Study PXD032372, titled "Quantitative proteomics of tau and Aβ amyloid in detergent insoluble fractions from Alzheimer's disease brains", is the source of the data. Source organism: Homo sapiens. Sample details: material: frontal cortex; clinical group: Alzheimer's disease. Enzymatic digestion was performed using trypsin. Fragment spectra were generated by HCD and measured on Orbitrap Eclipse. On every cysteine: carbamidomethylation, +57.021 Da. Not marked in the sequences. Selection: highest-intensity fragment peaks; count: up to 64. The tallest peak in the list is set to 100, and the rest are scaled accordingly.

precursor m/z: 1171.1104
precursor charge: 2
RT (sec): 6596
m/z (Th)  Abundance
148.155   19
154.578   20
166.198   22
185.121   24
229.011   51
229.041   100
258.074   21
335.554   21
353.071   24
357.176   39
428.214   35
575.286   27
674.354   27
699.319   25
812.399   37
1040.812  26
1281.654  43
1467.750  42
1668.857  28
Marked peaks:
| m/z | ion |
|---|---|
| 699.319 | y6 |
| 812.399 | y7 |
| 1281.654 | y11 |
| 1467.750 | y13 |
| 357.176 | b3 |
| 428.214 | b4 |
| 575.286 | b5 |
| 674.354 | b6 |
Sequence: DLQAFVLSSVELQVLTGSCFK, 90%
Modifications: only the fixed ones
Elemental formula: C105H169N25O33S
Monoisotopic mass: 2340.2035 Da
Mass error: +1.2 ppm
Bond coverage: 8 of 20
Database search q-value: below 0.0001
Measured neutral mass: 2340.206 Da